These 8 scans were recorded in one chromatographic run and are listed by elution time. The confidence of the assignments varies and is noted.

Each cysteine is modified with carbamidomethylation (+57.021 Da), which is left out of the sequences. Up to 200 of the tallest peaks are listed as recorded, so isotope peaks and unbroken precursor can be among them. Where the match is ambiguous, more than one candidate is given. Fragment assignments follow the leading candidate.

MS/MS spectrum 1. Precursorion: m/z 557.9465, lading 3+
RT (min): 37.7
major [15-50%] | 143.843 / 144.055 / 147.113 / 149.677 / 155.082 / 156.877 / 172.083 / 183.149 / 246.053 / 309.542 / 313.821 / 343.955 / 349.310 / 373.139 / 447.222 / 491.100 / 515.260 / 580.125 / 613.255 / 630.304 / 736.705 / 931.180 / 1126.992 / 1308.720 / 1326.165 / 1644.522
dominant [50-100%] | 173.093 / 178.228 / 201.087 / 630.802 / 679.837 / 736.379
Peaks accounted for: 147.113 y1, 515.260 y8²⁺, 630.304 y10²⁺, 679.837 y11²⁺, 736.379 y12²⁺, 201.087 b2, 173.093 a2, 630.802 y10²⁺ M+1
Sequence: AEIVTEHMIKDEEK
Estimated confidence: 90%
Other possibilities: nothing close
Share of listed intensity explained: 37%; Bonds covered: 5 of 13; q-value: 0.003

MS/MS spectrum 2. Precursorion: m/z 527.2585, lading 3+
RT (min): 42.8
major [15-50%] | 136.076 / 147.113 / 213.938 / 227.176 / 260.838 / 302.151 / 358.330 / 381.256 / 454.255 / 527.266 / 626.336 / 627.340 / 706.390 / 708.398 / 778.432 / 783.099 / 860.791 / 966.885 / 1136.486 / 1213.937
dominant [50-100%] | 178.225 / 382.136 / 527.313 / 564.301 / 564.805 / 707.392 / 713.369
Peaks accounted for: 626.336 y5, 713.369 y6, 564.301 y10²⁺, 382.136 b3, 302.151 internal PGF, 564.805 y10²⁺ M+1, 627.340 y5 M+1
Sequence: DEHAPGFLSSHINR
Estimated confidence: 90%
Other possibilities: nothing close
Share of listed intensity explained: 33%; Bonds covered: 4 of 13; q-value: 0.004

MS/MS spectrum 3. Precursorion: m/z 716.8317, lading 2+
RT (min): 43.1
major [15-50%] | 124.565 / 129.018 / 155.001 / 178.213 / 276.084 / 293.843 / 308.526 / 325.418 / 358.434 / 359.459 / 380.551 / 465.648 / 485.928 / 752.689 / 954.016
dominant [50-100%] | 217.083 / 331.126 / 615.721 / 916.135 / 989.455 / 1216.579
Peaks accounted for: 989.455 y8, 1216.579 y10, 217.083 b2, 331.126 b3
Sequence: SENIDEVNDEIR
Estimated confidence: 70%
Other possibilities: nothing close

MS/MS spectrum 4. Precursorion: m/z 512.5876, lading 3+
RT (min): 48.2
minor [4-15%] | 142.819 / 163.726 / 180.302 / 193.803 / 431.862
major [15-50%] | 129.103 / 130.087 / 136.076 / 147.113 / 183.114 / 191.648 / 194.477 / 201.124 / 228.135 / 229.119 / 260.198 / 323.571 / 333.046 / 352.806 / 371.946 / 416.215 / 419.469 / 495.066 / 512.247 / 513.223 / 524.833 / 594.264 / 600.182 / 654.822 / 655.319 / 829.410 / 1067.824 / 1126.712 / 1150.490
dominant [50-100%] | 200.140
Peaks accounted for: 147.113 y1, 260.198 y2, 829.410 y6, 654.822 y10²⁺, 228.135 b2, 129.103 y1-H2O, 130.087 y1-NH3, 200.140 a2, 136.076 imm. Y, 655.319 y10²⁺ M+1
Sequence: NIDINHNYYELK
Estimated confidence: 85%
Other possibilities: nothing close
Share of listed intensity explained: 41%; Bonds covered: 4 of 11; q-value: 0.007

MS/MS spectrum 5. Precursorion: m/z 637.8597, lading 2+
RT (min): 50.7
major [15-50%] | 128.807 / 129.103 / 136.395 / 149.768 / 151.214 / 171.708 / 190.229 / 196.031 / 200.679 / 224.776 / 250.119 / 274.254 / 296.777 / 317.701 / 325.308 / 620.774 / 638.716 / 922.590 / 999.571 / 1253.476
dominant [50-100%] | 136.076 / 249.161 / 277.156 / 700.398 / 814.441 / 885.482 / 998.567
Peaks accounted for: 700.398 y6, 814.441 y7, 885.482 y8, 998.567 y9, 277.156 b2, 129.103 y1-H2O, 249.161 a2, 136.076 imm. Y, 999.571 y9 M+1
Sequence: YLLANPQQSLK
Estimated confidence: 90%
Other possibilities: nothing close
Share of listed intensity explained: 55%; Bonds covered: 4 of 10; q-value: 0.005

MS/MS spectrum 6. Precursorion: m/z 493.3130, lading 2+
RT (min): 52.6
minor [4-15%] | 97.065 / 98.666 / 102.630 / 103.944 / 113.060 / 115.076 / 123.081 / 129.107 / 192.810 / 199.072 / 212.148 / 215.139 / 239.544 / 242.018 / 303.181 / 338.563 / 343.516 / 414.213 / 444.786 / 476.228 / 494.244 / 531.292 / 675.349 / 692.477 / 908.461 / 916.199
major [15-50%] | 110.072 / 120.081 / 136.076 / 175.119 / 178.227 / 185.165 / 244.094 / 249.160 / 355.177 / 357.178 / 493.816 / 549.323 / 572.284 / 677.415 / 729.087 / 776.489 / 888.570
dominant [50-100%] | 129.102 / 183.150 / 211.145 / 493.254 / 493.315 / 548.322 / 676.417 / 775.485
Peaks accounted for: none
Sequence: unknown

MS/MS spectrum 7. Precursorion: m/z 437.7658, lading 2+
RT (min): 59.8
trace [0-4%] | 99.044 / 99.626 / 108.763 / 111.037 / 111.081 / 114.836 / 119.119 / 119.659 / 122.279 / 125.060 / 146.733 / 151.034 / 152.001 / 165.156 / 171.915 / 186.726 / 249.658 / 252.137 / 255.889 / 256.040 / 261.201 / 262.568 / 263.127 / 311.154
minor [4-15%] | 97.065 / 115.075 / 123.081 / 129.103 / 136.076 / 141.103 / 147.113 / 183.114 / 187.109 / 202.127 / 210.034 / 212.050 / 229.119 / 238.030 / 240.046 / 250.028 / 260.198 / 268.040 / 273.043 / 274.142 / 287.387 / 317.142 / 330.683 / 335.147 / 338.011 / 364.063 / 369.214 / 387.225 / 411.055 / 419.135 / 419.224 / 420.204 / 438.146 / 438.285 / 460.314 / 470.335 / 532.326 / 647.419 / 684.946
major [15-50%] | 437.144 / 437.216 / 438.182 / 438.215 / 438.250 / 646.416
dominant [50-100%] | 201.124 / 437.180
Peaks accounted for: 147.113 y1, 260.198 y2, 460.314 y4, 646.416 y6, 229.119 b2, 129.103 y1-H2O, 201.124 a2, 274.142 internal SVS, 387.225 internal LSVS, 202.127 a2 M+1, 647.419 y6 M+1
Sequence: DLSVSLLK
Estimated confidence: 25%
Other possibilities: nothing close

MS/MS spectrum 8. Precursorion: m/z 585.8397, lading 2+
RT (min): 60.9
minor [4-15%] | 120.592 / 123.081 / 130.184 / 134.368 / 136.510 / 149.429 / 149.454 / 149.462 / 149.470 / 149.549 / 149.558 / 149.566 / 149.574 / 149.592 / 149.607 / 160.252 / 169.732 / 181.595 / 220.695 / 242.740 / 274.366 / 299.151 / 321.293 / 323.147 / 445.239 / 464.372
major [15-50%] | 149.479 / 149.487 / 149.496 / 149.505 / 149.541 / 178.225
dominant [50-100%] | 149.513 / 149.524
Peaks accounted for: none
Sequence: unassigned

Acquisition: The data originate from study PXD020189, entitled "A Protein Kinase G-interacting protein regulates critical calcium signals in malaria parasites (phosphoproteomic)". Biological source: Plasmodium berghei ANKA. Conditions of this sample: strain: ANKA. The peptides come from proteins digested with trypsin. Instrument | Orbitrap Fusion Lumos.